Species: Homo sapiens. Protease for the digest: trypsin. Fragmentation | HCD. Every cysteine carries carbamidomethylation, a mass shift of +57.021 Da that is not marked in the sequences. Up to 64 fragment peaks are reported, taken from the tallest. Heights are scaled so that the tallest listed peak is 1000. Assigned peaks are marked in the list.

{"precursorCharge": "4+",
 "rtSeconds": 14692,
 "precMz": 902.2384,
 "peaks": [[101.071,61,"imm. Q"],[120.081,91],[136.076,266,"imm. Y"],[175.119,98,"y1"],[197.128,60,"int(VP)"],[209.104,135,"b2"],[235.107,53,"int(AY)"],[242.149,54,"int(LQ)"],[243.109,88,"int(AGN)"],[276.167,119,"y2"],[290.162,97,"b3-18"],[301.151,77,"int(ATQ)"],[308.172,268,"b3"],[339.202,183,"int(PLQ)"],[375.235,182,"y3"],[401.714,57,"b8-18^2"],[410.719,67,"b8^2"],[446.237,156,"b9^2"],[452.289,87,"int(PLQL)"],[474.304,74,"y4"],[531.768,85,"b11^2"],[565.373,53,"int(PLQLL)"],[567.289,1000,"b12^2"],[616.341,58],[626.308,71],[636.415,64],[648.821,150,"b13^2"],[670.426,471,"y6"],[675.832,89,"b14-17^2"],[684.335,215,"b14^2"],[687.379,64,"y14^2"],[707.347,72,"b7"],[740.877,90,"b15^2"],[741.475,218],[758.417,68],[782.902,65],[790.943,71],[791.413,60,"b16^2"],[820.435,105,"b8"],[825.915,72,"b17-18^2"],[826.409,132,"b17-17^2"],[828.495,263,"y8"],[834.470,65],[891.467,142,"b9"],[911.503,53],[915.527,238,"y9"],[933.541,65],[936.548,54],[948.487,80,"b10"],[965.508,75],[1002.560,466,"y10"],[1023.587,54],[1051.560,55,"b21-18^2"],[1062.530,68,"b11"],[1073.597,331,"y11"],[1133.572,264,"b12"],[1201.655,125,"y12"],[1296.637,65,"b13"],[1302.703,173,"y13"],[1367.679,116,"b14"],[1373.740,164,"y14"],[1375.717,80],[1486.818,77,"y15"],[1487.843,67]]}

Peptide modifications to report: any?
No modifications to list.

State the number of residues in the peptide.
36 residues long.

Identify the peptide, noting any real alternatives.
HAVPTNSLAGNAYALTSPLQLLATQASSSAPVVVTR
Confidence: almost certain

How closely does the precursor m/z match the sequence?
Against the calculated m/z of 902.2376, the error is +0.9 ppm.

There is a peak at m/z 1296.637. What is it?
What appears at m/z 1296.637 is b13, namely the first 13 residues (HAVPTNSLAGNAY), charge 1+.

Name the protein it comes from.
Forkhead box protein K1 (FOXK1, P85037), residues 628 to 663.